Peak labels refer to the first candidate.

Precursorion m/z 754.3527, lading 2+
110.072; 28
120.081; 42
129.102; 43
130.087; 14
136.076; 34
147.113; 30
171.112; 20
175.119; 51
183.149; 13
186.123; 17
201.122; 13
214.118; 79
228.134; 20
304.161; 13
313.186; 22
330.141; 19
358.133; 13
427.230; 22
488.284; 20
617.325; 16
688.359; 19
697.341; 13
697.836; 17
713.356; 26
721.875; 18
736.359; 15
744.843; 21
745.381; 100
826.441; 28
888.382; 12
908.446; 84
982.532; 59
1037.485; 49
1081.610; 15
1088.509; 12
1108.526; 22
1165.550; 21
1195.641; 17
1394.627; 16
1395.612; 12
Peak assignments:
y1+	175.119
y2+	304.161
y4+	488.284
y5+	617.325
y6+	688.359
y7+	745.381
y8+	908.446
y9+	1037.485
y10+	1108.526
y11+	1165.550
y14+	1394.627
b2+	171.112
b3+	228.134
immonium Y	136.076
Candidates, best first:
* IGGDGAEYGAEALER (confident)
Modified residues: none
Elemental formula: C63H98N18O25
Cleavages seen: 13 of 14
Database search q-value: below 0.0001
Source protein: Globin domain-containing protein (Q9CWS5)
Organism: Mus musculus

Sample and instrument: Sampled organism(s): Mus musculus. Sample conditions: strain: C57BL/6; material: jejunum enterocytes. The sample was digested using trypsin. Fragmentation was done with HCD.